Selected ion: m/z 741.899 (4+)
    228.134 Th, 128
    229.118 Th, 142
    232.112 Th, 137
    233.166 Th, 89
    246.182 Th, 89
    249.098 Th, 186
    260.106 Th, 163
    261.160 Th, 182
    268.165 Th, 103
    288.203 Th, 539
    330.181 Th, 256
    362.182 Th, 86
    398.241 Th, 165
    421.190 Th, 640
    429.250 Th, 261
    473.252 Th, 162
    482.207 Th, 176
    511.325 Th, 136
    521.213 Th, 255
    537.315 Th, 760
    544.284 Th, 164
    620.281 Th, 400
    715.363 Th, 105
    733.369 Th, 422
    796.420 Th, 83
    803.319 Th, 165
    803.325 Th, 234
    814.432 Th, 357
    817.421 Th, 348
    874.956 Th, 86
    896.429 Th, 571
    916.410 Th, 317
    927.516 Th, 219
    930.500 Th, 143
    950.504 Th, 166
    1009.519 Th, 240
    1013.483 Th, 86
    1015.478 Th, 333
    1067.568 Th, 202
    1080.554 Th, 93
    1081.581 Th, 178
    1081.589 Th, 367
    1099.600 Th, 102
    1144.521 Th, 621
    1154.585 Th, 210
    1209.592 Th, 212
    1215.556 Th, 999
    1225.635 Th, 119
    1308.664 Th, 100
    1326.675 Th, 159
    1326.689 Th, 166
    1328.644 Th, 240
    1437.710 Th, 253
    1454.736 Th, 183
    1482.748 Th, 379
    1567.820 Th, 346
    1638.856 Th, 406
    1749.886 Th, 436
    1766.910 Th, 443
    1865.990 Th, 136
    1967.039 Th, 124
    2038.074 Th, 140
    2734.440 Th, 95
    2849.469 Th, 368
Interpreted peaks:
- 228.134: b2
- 288.203: y2
- 715.363: b6
- 796.420: b7-18
- 814.432: b7
- 817.421: y7
- 874.956: y16-18(2+)
- 927.516: b8
- 930.500: y8
- 1009.519: b19-17(2+)
- 1067.568: y9
- 1081.589: b10-18
- 1099.600: b10
- 1154.585: y10
- 1225.635: y11
- 1308.664: y12-18
- 1326.675: y12
- 1437.710: y13-17
- 1454.736: y13
- 1567.820: y14
- 1638.856: y15
- 1749.886: y16-17
- 1766.910: y16
- 1865.990: y17
- 1967.039: y18
- 2038.074: y19
Putative peptide: [Carbamidomethyl]-LGKEETVLATVQALQTASHLSQQADLR - 35%; alternatively LGK[Carbamidomethyl]EETVLATVQALQTASHLSQQADLR - 10%; alternatively LGKEE[Carbamidomethyl]TVLATVQALQTASHLSQQADLR - 5%; alternatively LGKE[Carbamidomethyl]ETVLATVQALQTASHLSQQADLR - 5%; alternatively none of these - 45%
These differ only in where the modification sits.
Precursor neutral mass: 2963.567 Da

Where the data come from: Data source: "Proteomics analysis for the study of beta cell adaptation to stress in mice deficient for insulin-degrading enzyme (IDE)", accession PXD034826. The sample under study is from Mus musculus. Experimental condition: strain: NOD; material: pancreatic islets. The sample was digested using trypsin. MS used: timsTOF. The peak lists were processed by MaxQuant, which moves fragments of known charge to their 1+ m/z.